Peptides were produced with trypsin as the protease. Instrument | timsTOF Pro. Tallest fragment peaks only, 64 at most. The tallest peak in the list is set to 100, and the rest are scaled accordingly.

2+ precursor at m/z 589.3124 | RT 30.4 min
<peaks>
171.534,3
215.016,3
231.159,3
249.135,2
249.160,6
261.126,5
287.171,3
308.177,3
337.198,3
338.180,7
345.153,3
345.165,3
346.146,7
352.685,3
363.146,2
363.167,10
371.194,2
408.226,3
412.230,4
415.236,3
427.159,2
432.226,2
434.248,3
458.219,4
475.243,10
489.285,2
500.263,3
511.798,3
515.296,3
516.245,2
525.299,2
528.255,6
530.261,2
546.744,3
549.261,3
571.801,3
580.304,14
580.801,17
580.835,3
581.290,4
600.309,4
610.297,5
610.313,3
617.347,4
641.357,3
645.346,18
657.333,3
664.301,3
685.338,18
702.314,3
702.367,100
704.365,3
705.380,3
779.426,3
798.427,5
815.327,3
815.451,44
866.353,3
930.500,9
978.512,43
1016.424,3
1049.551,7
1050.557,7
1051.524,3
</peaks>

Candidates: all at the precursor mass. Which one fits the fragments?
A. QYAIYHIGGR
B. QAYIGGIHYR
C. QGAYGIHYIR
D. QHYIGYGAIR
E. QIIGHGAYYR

B, i.e. QAYIGGIHYR. For the b and y ions, the match counts are 5 for A, 9 for B, 1 for C, 1 for D and 2 for E.

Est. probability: 0.99
Peak assignments: y2 338.180 | b3-H2O 345.153 | b3 363.167 | y7++ 408.226 | y3-NH3 458.219 | y3 475.243 | b5-NH3 516.245 | parent-H2O++ 580.304 | parent-NH3++ 580.801 | y5 645.346 | y6-NH3 685.338 | y6 702.367 | y7-NH3 798.427 | y7 815.451 | y8 978.512 | y9 1049.551 | y9 M+1 1050.557